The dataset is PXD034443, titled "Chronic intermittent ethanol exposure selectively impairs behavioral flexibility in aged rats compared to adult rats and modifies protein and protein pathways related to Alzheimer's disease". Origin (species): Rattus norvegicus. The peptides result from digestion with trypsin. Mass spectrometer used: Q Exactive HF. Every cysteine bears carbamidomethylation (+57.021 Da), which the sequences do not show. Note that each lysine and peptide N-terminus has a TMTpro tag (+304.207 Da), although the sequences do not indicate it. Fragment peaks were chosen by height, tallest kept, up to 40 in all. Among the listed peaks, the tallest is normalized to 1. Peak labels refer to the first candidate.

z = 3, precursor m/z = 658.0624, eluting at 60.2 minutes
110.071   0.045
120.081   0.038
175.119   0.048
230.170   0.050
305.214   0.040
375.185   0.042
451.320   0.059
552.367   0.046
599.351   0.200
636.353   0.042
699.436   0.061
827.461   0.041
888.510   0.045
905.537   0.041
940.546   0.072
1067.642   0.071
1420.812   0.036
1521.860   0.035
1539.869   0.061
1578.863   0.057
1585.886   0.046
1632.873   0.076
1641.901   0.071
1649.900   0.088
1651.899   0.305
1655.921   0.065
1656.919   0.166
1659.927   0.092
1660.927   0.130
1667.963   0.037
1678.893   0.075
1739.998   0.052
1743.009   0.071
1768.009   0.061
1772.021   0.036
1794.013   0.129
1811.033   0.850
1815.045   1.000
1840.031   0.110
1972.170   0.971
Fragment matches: 451.320 [y(1)]; 552.367 [y(2)]; 699.436 [y(3)]; 1067.642 [y(7)]; 636.353 [b(3)]; 905.537 [b(5)]; 1420.812 [b(10)]; 1521.860 [b(11)]; 888.510 [b(5)-17]; 1972.170 [parent]; 120.081 [immonium F]; 305.214 [whole tag]
Suggested sequence: TETIRPASIFTK
ID confidence: 0.90
Chemical formula: C77[13C]14H152N18[15N]4O25; Monoisotopic mass: 1971.1650 Da; Precursor error: +0.2 ppm; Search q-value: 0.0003; Protein match: Carnitine O-palmitoyltransferase 2, mitochondrial (Cpt2, P18886); Location: 499-510; Neutral mass: 1971.165 Da; Stretches of unproven order: T1-T3, I4-R5, P6-I9